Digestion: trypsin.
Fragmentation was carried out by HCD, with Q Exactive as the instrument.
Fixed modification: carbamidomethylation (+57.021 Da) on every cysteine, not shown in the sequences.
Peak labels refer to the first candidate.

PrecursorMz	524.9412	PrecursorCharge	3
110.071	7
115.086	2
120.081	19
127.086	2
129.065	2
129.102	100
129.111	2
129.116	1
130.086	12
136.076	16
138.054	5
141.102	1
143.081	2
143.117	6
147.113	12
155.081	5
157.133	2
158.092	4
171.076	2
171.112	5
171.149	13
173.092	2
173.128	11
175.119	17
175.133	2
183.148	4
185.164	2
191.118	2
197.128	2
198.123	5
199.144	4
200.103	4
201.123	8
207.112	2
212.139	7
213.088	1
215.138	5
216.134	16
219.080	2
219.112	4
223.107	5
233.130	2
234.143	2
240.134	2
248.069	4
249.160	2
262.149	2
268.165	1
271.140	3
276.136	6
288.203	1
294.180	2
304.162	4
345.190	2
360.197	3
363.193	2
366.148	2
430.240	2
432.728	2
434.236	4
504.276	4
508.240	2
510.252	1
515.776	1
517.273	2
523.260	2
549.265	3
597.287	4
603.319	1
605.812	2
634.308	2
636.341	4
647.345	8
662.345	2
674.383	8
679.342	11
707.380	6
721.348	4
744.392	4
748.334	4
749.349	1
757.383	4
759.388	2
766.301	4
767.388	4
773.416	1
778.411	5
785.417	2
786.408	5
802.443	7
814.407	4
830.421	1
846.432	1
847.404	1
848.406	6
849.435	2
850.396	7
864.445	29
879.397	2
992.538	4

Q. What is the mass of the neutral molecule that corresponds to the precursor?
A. In daltons, 1571.802, from (m/z − 1.00728) × 3.

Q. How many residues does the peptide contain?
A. Peptide length = 14 residues.

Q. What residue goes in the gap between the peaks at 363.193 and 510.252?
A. Observed 147.059, residue mass 147.068, matched to phenylalanine (F).

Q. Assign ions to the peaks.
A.
  129.102 y1-H2O
  864.445 y8
  120.081 imm(F)
  216.134 b2
  130.086 y1-NH3
  147.113 y1
  679.342 y12 2+
  647.345 y12-CH4SO 2+
  198.123 b2-H2O
  434.236 b4
  767.388 y7
  597.287 y5
  992.538 y9
  363.193 y3
  345.190 b3-H2O
  366.148 FAM[+15.9949] internal
  605.812 b11 2+
  173.092 y3-H2O 2+
  432.728 y8 2+
  517.273 b5-CH4SO
  846.432 b8-NH3
  847.404 y8-NH3
  268.165 PGL internal
  510.252 y4

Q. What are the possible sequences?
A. SKFAM[+15.9949]KPGLSFSEK
Match probability: 0.99

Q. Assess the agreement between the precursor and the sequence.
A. Theoretical m/z = 524.9412, thus error = 0.0 ppm.